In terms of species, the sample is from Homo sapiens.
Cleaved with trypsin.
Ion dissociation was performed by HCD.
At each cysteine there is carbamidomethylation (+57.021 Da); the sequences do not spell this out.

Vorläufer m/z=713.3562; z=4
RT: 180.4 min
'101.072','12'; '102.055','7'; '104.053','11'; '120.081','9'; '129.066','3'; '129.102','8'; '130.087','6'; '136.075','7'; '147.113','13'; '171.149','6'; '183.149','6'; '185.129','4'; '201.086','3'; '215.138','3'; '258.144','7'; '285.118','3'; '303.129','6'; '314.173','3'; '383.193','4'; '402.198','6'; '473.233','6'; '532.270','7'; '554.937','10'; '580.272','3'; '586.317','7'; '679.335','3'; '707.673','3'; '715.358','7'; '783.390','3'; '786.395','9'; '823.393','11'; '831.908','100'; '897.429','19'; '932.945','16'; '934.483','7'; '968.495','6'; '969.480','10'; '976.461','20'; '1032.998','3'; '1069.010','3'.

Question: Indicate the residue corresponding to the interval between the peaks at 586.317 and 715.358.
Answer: It works out to 129.041, which fits glutamate (E) (residue mass 129.043).

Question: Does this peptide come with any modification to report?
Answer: No.

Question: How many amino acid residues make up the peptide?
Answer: 27 residues long.

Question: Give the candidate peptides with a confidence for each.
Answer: SSQVAIEALSAMPTVRSFANEEGEAQK
Certainty: very high

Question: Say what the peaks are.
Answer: 147.113: y1 | 532.270: y5 | 783.390: y14²⁺ | 831.908: y15²⁺ | 554.937: y15³⁺ | 897.429: y16²⁺ | 932.945: y17²⁺ | 976.461: y18²⁺ | 1032.998: y19²⁺ | 303.129: b3 | 402.198: b4 | 473.233: b5 | 586.317: b6 | 715.358: b7 | 786.395: b8 | 129.102: y1-H2O | 130.087: y1-NH3 | 258.144: y2-NH3 | 823.393: y15-NH3²⁺ | 285.118: b3-H2O | 968.495: b10-H2O | 969.480: b10-NH3 | 185.129: int AI | 201.086: int EA | 101.072: immonium Q | 102.055: immonium E | 104.053: immonium M | 120.081: immonium F

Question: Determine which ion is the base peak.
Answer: It is y15²⁺ at m/z 831.908: the last 15 residues (PTVRSFANEEGEAQK), charge 2+.

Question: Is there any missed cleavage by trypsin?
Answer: The missed-cleavage count is 1, with no cut after R16.

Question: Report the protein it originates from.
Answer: Antigen peptide transporter 1 (TAP1, Q03518), residues 363 to 389.

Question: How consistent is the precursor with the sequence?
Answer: Calc. m/z 713.3539, error +3.2 ppm.